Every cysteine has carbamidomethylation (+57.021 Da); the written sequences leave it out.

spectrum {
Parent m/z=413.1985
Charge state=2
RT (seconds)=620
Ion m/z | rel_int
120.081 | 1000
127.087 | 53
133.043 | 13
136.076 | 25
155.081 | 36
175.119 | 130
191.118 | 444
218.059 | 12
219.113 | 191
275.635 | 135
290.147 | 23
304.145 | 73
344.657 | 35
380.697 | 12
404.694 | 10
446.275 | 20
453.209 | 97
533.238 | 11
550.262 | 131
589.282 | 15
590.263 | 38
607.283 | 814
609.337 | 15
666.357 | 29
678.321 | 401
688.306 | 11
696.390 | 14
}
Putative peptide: FAGPYDR [almost certain]
PTMs: none
Monoisotopic mass: 824.3817 Da
Mass error: +0.9 ppm
Cleavages seen: 6 of 6
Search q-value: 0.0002
Precursor neutral mass: 824.382 Da
Marked peaks:
immonium F	120.081
GP-CO internal	127.087
immonium Y	136.076
GP internal	155.081
y1	175.119
a2	191.118
b2	219.113
y4^2	275.635
y2	290.147
y5^2	304.145
y3	453.209
y4-NH3	533.238
y4	550.262
y5-NH3	590.263
y5	607.283
y6	678.321

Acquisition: The specimen is from Scophthalmus maximus. Experimental condition: material: liver lipid droplets; time: 48 hours post-injection; treatment: PBS injection (control). The protease here was trypsin. The peptide ions were fragmented by HCD; the mass spectrometer was Q Exactive HF.